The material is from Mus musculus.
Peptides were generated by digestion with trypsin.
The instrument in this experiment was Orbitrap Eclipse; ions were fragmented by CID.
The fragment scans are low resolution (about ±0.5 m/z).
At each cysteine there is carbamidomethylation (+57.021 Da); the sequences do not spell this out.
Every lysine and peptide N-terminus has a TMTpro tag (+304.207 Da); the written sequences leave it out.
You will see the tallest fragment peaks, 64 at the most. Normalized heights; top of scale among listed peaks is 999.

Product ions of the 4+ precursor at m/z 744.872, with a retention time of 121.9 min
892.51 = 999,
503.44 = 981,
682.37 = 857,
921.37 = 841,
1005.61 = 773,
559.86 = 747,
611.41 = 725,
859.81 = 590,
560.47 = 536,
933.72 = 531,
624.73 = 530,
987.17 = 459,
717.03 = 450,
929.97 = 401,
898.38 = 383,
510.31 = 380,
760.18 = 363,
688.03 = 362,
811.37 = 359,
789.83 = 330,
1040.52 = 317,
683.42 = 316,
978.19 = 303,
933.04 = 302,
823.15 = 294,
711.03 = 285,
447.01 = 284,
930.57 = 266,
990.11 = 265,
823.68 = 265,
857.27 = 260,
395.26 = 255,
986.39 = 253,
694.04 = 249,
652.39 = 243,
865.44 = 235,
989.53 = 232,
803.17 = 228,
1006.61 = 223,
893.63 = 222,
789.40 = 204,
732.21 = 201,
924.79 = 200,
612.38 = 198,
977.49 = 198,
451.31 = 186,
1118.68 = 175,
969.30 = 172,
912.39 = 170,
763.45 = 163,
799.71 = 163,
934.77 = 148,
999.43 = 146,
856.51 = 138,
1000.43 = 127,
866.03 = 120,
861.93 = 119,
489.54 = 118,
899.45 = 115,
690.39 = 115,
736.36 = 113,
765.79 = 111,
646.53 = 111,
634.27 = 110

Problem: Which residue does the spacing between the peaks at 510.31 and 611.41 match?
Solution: The gap amounts to 101.10; the matching residue is threonine (T) at residue mass 101.05.

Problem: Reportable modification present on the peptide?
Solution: No modifications to list.

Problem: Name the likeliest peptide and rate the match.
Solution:
- LSEEEILENQDLFLTSEATDYGR	99%

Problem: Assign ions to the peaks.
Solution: 395.26 y3, 510.31 y4, 611.41 y5, 612.38 y5+i, 682.37 y6, 683.42 y6+i, 763.45 b4, 803.17 b11²⁺, 811.37 y7, 859.81 b12²⁺, 865.44 y15²⁺, 892.51 b5, 893.63 b5+i, 898.38 y8, 899.45 y8+i, 929.97 y16²⁺, 933.04 b13²⁺, 989.53 b14²⁺, 999.43 y9, 1005.61 b6, 1006.61 b6+i, 1040.52 b15²⁺, 1118.68 b7

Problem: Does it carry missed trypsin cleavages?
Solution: None were missed.

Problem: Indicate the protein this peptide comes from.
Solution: Reticulocalbin-2 (Rcn2, Q8BP92), residues 286 to 308.

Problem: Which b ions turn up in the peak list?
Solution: b4, b5, b6, b7, b11, b12, b13, b14 and b15.

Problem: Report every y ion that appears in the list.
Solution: y3, y4, y5, y6, y7, y8, y9, y15 and y16.